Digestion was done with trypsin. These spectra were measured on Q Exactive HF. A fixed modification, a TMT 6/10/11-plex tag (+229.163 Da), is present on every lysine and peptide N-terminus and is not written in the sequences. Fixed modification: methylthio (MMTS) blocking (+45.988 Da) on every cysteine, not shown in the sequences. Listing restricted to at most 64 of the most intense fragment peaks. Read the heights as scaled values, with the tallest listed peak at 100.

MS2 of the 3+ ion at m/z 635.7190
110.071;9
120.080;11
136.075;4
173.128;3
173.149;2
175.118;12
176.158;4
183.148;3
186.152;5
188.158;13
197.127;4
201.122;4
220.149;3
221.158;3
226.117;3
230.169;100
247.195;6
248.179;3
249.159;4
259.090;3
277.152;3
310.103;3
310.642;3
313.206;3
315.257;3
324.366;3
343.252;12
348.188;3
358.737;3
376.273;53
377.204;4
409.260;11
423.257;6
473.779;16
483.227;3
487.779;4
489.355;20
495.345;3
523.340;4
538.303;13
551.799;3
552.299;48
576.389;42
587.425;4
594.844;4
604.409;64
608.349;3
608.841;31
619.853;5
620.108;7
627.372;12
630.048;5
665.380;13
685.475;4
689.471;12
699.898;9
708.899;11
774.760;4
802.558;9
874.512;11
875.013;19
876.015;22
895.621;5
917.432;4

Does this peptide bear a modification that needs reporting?
No.

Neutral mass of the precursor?
A neutral mass of 1904.135 Da follows from (m/z − 1.00728) × 3.

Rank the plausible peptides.
  KEEEELISLK (confidence 99%)

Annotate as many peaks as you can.
whole tag = 230.169, b2++ = 358.737, y1 = 376.273, b3++ = 423.257, b4++ = 487.779, y2 = 489.355, b5++ = 552.299, y3 = 576.389, b1 = 587.425, b6++ = 608.841, precursor-NH3+++ = 630.048, b7++ = 665.380, y4 = 689.471, b8-H2O++ = 699.898, b8++ = 708.899, y5 = 802.558

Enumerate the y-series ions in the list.
y1, y2, y3, y4 and y5.

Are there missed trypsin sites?
After K1; 1 in total.